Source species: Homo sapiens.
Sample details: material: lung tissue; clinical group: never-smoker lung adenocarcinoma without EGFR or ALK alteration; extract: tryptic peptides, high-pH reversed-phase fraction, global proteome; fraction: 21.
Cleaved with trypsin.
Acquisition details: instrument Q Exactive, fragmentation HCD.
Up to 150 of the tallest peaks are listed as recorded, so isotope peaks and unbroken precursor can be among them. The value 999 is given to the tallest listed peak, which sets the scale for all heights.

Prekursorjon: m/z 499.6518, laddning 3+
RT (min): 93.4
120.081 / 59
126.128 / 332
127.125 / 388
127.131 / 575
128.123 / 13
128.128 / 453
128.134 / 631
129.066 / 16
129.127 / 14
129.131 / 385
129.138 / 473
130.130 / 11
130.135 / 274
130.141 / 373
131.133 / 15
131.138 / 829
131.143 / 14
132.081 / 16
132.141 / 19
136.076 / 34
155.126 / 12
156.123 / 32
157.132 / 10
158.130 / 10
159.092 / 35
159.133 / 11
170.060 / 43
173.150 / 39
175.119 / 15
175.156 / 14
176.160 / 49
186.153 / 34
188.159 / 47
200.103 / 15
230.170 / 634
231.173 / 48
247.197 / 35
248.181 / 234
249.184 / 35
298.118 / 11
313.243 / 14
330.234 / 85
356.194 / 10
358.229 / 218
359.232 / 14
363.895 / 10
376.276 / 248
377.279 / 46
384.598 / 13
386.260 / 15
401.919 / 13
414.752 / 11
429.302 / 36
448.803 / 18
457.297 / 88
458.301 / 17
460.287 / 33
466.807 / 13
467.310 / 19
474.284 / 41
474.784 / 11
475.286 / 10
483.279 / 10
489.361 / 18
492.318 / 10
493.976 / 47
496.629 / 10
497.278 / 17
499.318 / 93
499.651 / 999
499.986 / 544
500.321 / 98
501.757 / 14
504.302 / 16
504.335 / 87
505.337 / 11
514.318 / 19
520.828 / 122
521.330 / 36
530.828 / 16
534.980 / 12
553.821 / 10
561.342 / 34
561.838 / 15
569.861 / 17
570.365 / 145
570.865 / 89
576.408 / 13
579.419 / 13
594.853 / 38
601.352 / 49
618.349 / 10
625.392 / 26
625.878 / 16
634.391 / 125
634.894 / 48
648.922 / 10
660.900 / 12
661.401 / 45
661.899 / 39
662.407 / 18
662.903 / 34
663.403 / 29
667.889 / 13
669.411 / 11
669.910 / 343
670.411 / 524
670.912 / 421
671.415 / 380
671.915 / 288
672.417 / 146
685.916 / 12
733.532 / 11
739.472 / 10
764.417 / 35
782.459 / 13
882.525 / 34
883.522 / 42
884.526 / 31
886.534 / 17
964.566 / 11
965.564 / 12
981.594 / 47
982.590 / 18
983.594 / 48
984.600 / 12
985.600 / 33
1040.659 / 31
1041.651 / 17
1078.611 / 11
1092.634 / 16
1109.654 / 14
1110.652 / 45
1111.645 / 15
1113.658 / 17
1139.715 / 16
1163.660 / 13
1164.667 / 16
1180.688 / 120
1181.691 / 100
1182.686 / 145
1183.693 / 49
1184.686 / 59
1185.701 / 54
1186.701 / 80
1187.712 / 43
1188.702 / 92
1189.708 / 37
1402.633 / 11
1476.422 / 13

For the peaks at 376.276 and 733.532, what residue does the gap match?
The gap is 357.256, which matches lysine (K) with a TMT 6/10/11-plex tag, residue mass 357.258.

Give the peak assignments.
376.276 is y1 | 733.532 is y2 | 448.803 is y3(2+) | 492.318 is y4(2+) | 1040.659 is y5 | 520.828 is y5(2+) | 1139.715 is y6 | 570.365 is y6(2+) | 358.229 is b1 | 457.297 is b2 | 514.318 is b3 | 601.352 is b4 | 764.417 is b5 | 561.342 is b6(2+) | 330.234 is a1 | 429.302 is a2 | 493.976 is parent-NH3(3+) | 499.651 is parent(3+) | 136.076 is Imm-Y | 230.170 is intact tag | 126.128 is reporter ion | 127.125 is reporter ion | 127.131 is reporter ion | 128.123 is reporter ion | 128.128 is reporter ion | 128.134 is reporter ion | 129.127 is reporter ion | 129.131 is reporter ion | 129.138 is reporter ion | 130.130 is reporter ion | 130.135 is reporter ion | 130.141 is reporter ion | 131.133 is reporter ion | 131.138 is reporter ion | 131.143 is reporter ion | 132.141 is reporter ion M+1 | 231.173 is intact tag M+1 | 359.232 is b1 M+1 | 377.279 is y1 M+1 | 458.301 is b2 M+1 | 499.986 is parent(3+) M+1 | 500.321 is parent(3+) M+2 | 521.330 is y5(2+) M+1 | 570.865 is y6(2+) M+1

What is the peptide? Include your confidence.
[+229.1629]-QVGSYK[+229.1629]K[+229.1629]
Chance of being right: 0.99

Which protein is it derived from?
Interleukin enhancer-binding factor 2 (ILF2, Q12905), residues 104 to 110.

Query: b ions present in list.
b1, b2, b3, b4, b5 and b6.

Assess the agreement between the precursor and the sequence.
The deviation from the calculated m/z of 499.6516 is +0.3 ppm.

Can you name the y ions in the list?
y1, y2, y3, y4, y5 and y6.